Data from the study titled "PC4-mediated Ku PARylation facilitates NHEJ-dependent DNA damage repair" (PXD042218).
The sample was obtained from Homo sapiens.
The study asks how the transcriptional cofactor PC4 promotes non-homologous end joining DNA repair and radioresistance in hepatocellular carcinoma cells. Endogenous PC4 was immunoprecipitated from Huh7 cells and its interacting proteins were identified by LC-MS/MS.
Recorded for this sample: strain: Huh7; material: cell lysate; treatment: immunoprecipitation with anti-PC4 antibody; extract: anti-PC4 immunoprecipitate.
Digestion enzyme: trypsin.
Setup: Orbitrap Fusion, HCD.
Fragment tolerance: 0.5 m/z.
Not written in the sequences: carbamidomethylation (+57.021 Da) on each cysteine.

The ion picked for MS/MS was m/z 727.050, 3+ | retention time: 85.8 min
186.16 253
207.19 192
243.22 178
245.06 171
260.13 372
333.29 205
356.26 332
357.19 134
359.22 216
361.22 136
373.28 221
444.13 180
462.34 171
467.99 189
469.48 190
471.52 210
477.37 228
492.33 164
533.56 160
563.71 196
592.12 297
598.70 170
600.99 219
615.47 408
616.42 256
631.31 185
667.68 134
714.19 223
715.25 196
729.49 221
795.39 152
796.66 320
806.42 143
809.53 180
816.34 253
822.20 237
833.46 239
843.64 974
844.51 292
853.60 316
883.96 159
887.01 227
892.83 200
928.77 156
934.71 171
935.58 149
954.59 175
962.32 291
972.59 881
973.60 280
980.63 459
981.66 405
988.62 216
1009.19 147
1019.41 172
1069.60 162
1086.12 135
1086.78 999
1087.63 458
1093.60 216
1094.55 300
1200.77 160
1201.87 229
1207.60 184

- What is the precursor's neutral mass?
  2178.128 Da, found by subtracting 1.00728 from the m/z and multiplying the difference by 3.

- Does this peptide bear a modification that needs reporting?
  No, none to report.

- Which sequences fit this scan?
  GKFLQGDSFLNEDLNQLIK
ID confidence: high, 99%

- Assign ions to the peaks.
  186.16 -> b2, 243.22 -> y2-NH3, 260.13 -> y2, 333.29 -> b3, 373.28 -> y3, 615.47 -> y5, 631.31 -> b6, 729.49 -> b7-NH3, 833.46 -> b8, 843.64 -> y7, 844.51 -> y7+i, 954.59 -> y8-H2O, 972.59 -> y8, 973.60 -> y8+i, 980.63 -> b9, 1086.78 -> y9, 1087.63 -> y9+i, 1093.60 -> b10, 1207.60 -> b11